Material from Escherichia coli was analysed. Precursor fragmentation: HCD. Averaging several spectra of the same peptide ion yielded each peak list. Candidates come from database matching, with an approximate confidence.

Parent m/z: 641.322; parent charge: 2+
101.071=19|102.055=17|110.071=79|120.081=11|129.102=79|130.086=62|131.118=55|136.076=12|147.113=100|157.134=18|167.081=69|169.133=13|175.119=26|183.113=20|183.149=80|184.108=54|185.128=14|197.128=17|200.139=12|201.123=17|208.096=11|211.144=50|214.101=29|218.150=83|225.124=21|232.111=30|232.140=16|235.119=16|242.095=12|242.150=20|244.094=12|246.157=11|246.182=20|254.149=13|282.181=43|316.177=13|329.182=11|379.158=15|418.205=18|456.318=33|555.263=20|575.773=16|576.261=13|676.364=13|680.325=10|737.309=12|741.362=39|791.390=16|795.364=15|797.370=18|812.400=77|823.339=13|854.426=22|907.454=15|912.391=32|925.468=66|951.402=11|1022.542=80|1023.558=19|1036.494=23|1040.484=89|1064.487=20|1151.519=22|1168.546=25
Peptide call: QMPIAVSHGEGR
Estimated confidence: almost certain
Mods: none; Chemical formula: C53H88N18O17S; Calculated monoisotopic mass: 1280.6296 Da; Source protein: Phosphoribosylformylglycinamidine synthase (purL, P15254); Protein positions: 1189-1200; Order not fixed by the main ion series: Q1-M2, P3-I4, V6-S7, G9-E10
Interpreted peaks: a1 at 101.071; E immonium at 102.055; H immonium at 110.071; y1 at 175.119; a2 at 232.111; y2 at 232.140; b2-H2O at 242.095; internal-GEG at 244.094; internal-PIA at 282.181; y4 at 418.205; y5 at 555.263; y7 at 741.362; y8 at 812.400; y10 at 1022.542; y10 iso1 at 1023.558